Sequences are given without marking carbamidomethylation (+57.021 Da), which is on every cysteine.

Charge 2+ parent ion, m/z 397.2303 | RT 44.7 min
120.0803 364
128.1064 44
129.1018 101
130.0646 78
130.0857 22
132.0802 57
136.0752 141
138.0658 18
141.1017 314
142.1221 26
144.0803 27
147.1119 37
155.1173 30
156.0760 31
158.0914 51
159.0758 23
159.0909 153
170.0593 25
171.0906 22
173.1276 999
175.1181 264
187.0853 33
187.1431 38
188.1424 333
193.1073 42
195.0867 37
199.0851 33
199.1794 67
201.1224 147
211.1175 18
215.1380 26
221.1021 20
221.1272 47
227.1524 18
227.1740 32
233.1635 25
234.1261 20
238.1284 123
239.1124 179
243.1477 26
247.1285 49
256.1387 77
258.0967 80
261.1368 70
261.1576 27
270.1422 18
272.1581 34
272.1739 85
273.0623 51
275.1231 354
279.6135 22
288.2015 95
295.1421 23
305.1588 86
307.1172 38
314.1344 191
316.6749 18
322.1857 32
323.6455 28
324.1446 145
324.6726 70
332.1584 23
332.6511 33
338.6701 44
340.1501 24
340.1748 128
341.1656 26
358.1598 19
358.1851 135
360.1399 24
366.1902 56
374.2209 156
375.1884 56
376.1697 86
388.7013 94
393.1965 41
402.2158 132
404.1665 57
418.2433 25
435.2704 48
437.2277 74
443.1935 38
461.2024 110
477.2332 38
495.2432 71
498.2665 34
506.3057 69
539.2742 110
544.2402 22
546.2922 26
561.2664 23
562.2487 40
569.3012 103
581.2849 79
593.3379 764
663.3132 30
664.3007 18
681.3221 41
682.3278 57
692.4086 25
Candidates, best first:
  TVSALFR	0.99
Modifications: none
Calculated mass: 792.4494 Da
Precursor error: -4.2 ppm
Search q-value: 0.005
Measured neutral mass: 792.446 Da
Order taken from the database: none
Peak labels:
- y(1) +R, 175.1181
- y(2) +F, 322.1857
- y(3) +L, 435.2704
- y(4) +A, 506.3057
- y(5) +S, 593.3379
- y(6) +V, 692.4086
- b(2) +TV, 201.1224
- y(1)-NH3, 158.0914
- y(2)-NH3, 305.1588
- y(3)-NH3, 418.2433
- b(3)-H2O, 270.1422
- a(2), 173.1276
- int. SAL, 272.1581
- immonium F, 120.0803

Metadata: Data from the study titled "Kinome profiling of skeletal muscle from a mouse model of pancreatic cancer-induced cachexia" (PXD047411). Sample organism: Mus musculus. Recorded for this sample: strain: C57BL/6J; material: quadriceps muscle; extract: multiplexed kinase inhibitor bead enrichment. Enzymatic digestion was performed using trypsin. Instrument used: Q Exactive HF. Fragmentation used: HCD.